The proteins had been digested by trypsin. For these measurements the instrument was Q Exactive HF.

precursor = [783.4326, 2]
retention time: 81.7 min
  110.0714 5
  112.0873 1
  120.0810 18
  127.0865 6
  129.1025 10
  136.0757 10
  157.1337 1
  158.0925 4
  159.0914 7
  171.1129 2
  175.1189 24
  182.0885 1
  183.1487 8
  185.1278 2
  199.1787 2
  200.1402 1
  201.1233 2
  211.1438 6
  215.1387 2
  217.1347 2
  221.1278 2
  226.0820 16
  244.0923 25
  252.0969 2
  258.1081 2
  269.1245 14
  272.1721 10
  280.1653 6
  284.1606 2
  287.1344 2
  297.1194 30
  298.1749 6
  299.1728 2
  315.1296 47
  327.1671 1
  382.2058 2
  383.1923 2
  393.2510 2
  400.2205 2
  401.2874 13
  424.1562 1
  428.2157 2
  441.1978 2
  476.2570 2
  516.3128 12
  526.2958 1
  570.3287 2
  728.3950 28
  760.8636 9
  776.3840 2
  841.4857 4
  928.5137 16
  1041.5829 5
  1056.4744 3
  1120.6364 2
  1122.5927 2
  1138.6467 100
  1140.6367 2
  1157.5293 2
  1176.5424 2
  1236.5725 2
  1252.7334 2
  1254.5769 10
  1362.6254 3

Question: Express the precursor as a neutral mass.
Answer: The neutral mass is 1564.851 Da, from (m/z − 1.00728) × 2.

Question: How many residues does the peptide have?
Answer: It has 14 residues.

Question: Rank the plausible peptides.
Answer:
  ENALPLSIPDDLLR (high)

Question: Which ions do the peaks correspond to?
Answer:
112.0873  imm. R-NH3
157.1337  int(AL-CO)
158.0925  y(1)-NH3
175.1189  y(1)
183.1487  int(LP-CO)
185.1278  int(AL)
201.1233  int(LS)
211.1438  int(LP)
226.0820  b(2)-H2O
244.0923  b(2)
280.1653  int(PLS-H2O)
287.1344  a(3)
297.1194  b(3)-H2O
298.1749  int(PLS)
299.1728  int(NAL)
315.1296  b(3)
400.2205  a(4)
401.2874  y(3)
428.2157  b(4)
441.1978  int(IPDD)
516.3128  y(4)
728.3950  y(6)
841.4857  y(7)
928.5137  y(8)
1041.5829  y(9)
1120.6364  y(10)-H2O
1138.6467  y(10)

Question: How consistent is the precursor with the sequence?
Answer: theoretical_mz=783.4303; error=+2.9 ppm.